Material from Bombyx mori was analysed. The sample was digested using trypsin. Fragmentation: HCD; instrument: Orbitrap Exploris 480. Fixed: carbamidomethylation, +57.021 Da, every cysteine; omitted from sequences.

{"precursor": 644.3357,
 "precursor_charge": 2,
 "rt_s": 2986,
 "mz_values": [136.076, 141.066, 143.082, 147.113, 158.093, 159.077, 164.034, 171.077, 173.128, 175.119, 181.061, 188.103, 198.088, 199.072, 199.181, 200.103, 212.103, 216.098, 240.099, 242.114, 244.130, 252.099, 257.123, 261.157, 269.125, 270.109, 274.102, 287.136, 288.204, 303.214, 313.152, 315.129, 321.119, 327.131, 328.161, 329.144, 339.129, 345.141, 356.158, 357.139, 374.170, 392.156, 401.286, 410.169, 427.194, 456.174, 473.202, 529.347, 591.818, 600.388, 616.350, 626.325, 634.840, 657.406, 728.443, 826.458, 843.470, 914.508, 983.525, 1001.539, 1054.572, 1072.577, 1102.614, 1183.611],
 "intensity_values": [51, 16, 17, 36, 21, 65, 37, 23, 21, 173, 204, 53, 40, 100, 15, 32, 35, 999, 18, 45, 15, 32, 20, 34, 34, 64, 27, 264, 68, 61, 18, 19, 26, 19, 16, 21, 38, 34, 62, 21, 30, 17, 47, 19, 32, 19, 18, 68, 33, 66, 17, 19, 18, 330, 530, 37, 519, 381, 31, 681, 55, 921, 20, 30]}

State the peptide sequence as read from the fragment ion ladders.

Precursor at m/z 644.3357 and 2+, hence neutral mass 1286.657 Da.

Reading from the C-terminal end, the y series starts at water plus a proton (19.018):
y1 175.119: +156.101 = R
y2 288.204: +113.085 = L/I
y3 401.286: +113.082 = L/I
y4 529.347: +128.061 = Q
y5 600.388: +71.041 = A
y6 657.406: +57.018 = G
y7 728.443: +71.037 = A
y8 843.470: +115.027 = D
y9 914.508: +71.038 = A
y10 1001.539: +87.031 = S
y11 1072.577: +71.038 = A
From the last y ion to the intact peptide (MH+): 215.09 = possibly N + T, or Q + S (order not shown)

Series: b; read from: N-terminus; start: a proton (1.007):
b2 216.098: +215.091 = possibly N + T, or Q + S (order not shown)
b3 287.136: +71.038 = A
b4 374.170: +87.034 = S

These steps get as far as <gap 215.091>ASADAGAQLLR, leaving the gaps open. Any L could be I.

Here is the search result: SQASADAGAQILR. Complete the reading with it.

215.091: SQ, 215.091 by calculation
Total: 1286.658 Da calculated, 1286.657 Da from the precursor.

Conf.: high, 99%
Explained peaks:
141.07	internal AS-H2O
158.09	y1-NH3
159.08	internal AS
175.12	y1
188.10	a2
198.09	b2-H2O
199.07	b2-NH3
200.10	internal QA
216.10	b2
257.12	internal GAQ
269.13	b3-H2O
270.11	b3-NH3
274.10	internal SAD
287.14	b3
288.20	y2
315.13	internal ADAG
328.16	internal AGAQ
345.14	internal ASAD
356.16	b4-H2O
357.14	b4-NH3
374.17	b4
401.29	y3
427.19	b5-H2O
529.35	y4
591.82	y12-H2O++
600.39	y5
657.41	y6
728.44	y7
843.47	y8
914.51	y9
983.53	y10-H2O
1001.54	y10
1054.57	y11-H2O
1072.58	y11
1183.61	y12-NH3